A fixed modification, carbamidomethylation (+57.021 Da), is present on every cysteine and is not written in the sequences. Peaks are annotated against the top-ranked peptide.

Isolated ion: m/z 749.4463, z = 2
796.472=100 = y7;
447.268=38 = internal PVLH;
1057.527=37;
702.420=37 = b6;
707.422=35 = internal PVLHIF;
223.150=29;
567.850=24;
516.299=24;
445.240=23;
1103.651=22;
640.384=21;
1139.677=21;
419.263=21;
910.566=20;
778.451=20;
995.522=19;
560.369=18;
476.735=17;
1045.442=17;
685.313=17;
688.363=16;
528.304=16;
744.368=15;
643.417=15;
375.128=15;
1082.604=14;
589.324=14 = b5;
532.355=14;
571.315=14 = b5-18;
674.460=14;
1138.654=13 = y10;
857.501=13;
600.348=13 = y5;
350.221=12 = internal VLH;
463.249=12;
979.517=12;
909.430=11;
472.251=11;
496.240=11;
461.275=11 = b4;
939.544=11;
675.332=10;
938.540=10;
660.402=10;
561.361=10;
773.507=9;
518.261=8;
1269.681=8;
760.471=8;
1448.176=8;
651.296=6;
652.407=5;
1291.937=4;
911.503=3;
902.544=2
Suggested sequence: VLFTQLPVLHIFA [0.80]

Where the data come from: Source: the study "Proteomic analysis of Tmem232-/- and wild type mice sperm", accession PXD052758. This one is from Mus musculus. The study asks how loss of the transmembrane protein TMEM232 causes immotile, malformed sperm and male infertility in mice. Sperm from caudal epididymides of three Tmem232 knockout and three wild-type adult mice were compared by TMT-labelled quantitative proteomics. Conditions of this sample: material: sperm from caudal epididymis; time: 8 weeks old; multiplexed genotypes: Tmem232 knockout and wild type. The sample was digested using trypsin. Tandem mass spectra were obtained on timsTOF Pro. Multiply charged fragments may be listed at their singly charged m/z, since the data were charge-deconvoluted.